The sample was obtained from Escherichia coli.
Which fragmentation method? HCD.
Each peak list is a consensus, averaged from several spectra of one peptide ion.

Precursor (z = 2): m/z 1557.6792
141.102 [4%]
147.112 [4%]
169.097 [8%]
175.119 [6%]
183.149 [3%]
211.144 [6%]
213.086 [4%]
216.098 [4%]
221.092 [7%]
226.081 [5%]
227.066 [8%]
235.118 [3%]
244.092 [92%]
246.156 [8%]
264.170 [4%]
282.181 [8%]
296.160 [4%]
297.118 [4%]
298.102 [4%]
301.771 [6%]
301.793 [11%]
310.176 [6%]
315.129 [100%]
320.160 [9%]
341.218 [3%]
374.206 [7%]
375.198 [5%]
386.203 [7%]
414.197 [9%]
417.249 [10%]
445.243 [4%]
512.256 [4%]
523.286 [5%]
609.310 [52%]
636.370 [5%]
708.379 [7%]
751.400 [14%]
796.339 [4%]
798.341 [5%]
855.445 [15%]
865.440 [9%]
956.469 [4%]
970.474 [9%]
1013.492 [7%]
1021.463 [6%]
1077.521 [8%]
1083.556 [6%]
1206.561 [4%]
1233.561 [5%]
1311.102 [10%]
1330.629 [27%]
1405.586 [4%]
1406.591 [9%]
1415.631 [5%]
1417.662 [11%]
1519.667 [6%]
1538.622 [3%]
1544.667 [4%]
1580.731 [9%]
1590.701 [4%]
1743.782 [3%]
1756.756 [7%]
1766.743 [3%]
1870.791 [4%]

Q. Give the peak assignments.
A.
y1	175.119
y2	246.156
y3	375.198
y4	512.256
y5	609.310
y6	708.379
y7	855.445
y8	970.474
y9	1083.556
y12	1415.631
y13	1544.667
y16	1870.791
b2	244.092
b3	315.129
b4	414.197
b2-H2O	226.081
b2-NH3	227.066
b3-H2O	297.118
b3-NH3	298.102
a2	216.098
a4	386.203
internal PD	213.086
internal PH	235.118
internal INL	341.218

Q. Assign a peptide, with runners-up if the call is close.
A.
1. DQAVPPT[+79.9663]INLDNPDEGC[+57.0215]DLDFVPHEAR (confidence 0.99)

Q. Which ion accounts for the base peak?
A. Ion b3 is the peak at m/z 315.129: the first 3 residues (DQA), charge 1+.